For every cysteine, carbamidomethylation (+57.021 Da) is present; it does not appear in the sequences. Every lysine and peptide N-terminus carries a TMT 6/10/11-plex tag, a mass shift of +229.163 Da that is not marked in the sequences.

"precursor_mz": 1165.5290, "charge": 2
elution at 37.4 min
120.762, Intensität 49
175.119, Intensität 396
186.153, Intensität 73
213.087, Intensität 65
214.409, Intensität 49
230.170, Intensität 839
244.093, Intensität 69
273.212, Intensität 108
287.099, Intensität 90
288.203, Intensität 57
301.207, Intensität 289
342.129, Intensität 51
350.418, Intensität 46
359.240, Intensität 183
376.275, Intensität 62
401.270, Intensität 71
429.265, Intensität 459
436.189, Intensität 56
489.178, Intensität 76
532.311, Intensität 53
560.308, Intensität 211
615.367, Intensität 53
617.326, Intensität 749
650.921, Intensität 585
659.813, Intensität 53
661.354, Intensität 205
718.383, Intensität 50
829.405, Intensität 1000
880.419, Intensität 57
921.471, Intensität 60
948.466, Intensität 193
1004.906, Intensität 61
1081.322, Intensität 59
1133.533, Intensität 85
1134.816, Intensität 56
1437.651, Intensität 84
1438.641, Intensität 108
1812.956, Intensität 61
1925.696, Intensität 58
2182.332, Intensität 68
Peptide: AQMTGTEYM(ox)QDPDEEALR [99%]
Modifications: oxidation on M9
Calculated mass: 2329.0405 Da
Precursor error: +1.3 ppm
Intensity explained: 75%
Bond coverage: 11 of 17
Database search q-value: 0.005
From protein: LIM domain-binding protein 3 (Ldb3, Q9JKS4)
Measured neutral mass: 2329.043 Da
Peak labels: 829.405 [y7], 230.170 [intact tag], 617.326 [y5], 429.265 [b2], 175.119 [y1], 301.207 [b1], 560.308 [b3], 661.354 [b4], 948.466 [b7], 359.240 [y3], 273.212 [a1], 1133.533 [precursor-CH4SO++], 1437.651 [b11-CH4SO], 401.270 [a2], 244.093 [int(QD)], 213.087 [int(DP)], 288.203 [y2], 532.311 [a3], 342.129 [int(PDE)], 718.383 [b5]

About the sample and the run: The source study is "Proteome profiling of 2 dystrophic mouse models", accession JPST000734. Sample origin: Mus musculus. Conditions of this sample: strain: C57BL/6 background; material: tibialis anterior muscle; health: mixed: healthy and Duchenne muscular dystrophy models; multiplexed genotypes: wild type, mdx, mdx52 (3 mice each); fraction: IEF fraction 07. Proteins were digested with trypsin. Instrument used: Q Exactive. Fragmentation used: HCD.